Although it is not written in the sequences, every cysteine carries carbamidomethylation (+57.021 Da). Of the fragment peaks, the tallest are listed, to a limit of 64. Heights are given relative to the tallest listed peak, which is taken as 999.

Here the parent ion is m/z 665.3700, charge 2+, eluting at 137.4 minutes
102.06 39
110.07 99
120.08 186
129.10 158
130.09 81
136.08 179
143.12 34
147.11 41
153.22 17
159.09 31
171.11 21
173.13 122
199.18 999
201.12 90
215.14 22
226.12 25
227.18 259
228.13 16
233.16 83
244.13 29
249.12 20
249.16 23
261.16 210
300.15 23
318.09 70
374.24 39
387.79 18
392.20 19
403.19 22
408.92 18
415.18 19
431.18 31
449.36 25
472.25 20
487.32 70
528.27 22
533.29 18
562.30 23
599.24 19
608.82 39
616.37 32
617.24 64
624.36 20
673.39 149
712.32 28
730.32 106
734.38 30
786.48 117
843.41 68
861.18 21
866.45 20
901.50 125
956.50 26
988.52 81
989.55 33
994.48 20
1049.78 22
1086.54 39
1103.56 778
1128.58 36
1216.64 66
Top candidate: LLN(deam)SDLGELINK
Confidence in the match: confident
Chemical formula: C58H100N14O21
Mass error: +5.0 ppm
Explained intensity: 71%
Source protein: Focal adhesion kinase 1 (PTK2, Q05397)
Position in protein: 989-1000
Organism: Homo sapiens
Observed mass: 1328.725 Da
Residues the ladder does not order: none
Fragment ions: 102.06 (immonium E), 129.10 (y1-H2O), 130.09 (y1-NH3), 143.12 (internal LG-CO), 147.11 (y1), 171.11 (internal LG), 199.18 (a2), 227.18 (b2), 228.13 (internal IN), 244.13 (y2-NH3), 261.16 (y2), 300.15 (internal LGE), 318.09 (internal N(deam)SD), 374.24 (y3), 415.18 (internal DLGE), 431.18 (internal LN(deam)SD), 487.32 (y4), 608.82 (y11(2+)), 616.37 (y5), 673.39 (y6), 786.48 (y7), 843.41 (b8), 901.50 (y8), 956.50 (b9), 988.52 (y9), 1086.54 (y10-NH3), 1103.56 (y10), 1216.64 (y11)

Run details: Species sampled: Homo sapiens. Proteins were subjected to digestion with trypsin. Note that fragmentation was by HCD.